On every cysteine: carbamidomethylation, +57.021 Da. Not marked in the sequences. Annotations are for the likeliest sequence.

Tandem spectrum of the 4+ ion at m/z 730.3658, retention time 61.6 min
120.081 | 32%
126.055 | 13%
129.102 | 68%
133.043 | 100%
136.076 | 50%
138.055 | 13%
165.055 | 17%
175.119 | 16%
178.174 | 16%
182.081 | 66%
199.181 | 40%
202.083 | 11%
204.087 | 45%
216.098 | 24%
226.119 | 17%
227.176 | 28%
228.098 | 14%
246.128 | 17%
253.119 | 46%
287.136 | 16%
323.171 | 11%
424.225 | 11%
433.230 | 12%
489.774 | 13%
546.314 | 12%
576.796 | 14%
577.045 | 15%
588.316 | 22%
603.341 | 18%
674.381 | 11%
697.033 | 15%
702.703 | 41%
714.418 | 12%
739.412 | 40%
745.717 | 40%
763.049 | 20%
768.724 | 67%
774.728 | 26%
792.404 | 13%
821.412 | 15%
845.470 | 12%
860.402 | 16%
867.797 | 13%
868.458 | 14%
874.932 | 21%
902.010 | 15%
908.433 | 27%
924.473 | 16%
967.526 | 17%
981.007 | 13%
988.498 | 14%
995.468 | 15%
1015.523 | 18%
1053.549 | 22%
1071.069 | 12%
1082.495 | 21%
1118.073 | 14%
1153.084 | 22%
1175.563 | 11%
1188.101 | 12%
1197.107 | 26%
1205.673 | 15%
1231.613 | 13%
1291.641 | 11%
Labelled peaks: {"182.081": "y(1) +Y", "253.119": "y(2) +A", "202.083": "b(2) +NS", "433.230": "b(8)²⁺", "489.774": "b(9)²⁺ +I", "546.314": "b(10)²⁺ +L", "1205.673": "b(11) +N", "603.341": "b(11)²⁺", "845.470": "b(15)²⁺", "902.010": "b(16)²⁺ +L", "967.526": "b(17)²⁺ +M", "1053.549": "b(19)²⁺ +GD", "702.703": "b(19)³⁺", "1118.073": "b(20)²⁺ +E", "745.717": "b(20)³⁺", "774.728": "b(21)³⁺ +S", "1197.107": "b(22)²⁺ +A", "424.225": "b(8)-H2O²⁺", "1153.084": "b(21)-NH3²⁺", "1188.101": "b(22)-H2O²⁺", "133.043": "imm(C(cam))", "136.076": "imm(Y)"}
Matches:
1. NSKPVHTTILNPHIHLMGDESACIAY, 0.99
PTMs: only the fixed ones
Chemical formula: C127H200N36O39S2
Error: +4.3 ppm
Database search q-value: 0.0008
Measured neutral mass: 2917.434 Da
Peptide ends: one end was not made by the enzyme

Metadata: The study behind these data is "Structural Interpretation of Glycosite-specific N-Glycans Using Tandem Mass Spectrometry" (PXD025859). Conditions of this sample: organism: Mus musculus; material: brain; treatment: untreated; extract: MAX glycopeptide enrichment. Protease: trypsin. The spectra come from Orbitrap Fusion Lumos, and fragmentation was by HCD.